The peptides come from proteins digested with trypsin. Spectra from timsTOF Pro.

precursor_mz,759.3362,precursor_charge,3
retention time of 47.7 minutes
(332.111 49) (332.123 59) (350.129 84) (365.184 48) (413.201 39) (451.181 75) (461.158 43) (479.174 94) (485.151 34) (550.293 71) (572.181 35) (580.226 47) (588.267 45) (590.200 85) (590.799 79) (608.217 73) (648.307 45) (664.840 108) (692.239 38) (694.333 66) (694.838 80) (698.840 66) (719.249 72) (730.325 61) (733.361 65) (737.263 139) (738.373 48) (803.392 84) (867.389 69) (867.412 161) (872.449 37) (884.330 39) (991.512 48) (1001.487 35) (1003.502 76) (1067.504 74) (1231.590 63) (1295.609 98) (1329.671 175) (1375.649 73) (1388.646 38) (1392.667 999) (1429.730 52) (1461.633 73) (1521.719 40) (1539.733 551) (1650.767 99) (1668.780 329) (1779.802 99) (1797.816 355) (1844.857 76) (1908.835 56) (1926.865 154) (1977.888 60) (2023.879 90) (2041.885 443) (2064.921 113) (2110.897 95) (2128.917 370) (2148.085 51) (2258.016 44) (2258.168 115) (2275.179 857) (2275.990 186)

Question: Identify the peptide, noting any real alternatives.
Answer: FSDEEEFPDLSLHNNHM(ox)AK [99%]

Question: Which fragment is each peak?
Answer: 1392.667 (y12) | 1539.733 (y13) | 2041.885 (y17) | 2128.917 (y18) | 1797.816 (y15) | 1668.780 (y14) | 2275.990 (precursor) | 1926.865 (y16) | 737.263 (b6) | 2064.921 (y18-CH4SO) | 1650.767 (y14-H2O) | 1779.802 (y15-H2O) | 1295.609 (y11) | 2110.897 (y18-H2O) | 479.174 (b4) | 2023.879 (y17-H2O) | 590.200 (b5-H2O) | 803.392 (y7-CH4SO) | 350.129 (b3) | 590.799 (y10²⁺) | 1003.502 (y9-CH4SO) | 451.181 (a4) | 1067.504 (y9) | 1375.649 (y12-NH3) | 608.217 (b5) | 719.249 (b6-H2O) | 867.389 (y7) | 730.325 (y6) | 1977.888 (y17-CH4SO) | 332.123 (b3-H2O) | 1908.835 (y16-H2O) | 332.111 (internal SDE) | 365.184 (y3) | 580.226 (a5) | 648.307 (y11²⁺) | 461.158 (b4-H2O) | 1521.719 (y13-H2O) | 413.201 (internal PDLS) | 884.330 (b7)

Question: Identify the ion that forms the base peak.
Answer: For m/z 1392.667, the assignment is y12: the last 12 residues (PDLSLHNNHMAK), charge 1+.

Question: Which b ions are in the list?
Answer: b3, b4, b5, b6 and b7.

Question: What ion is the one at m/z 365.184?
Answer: The m/z 365.184 peak is y3, meaning the last 3 residues (MAK), charge 1+.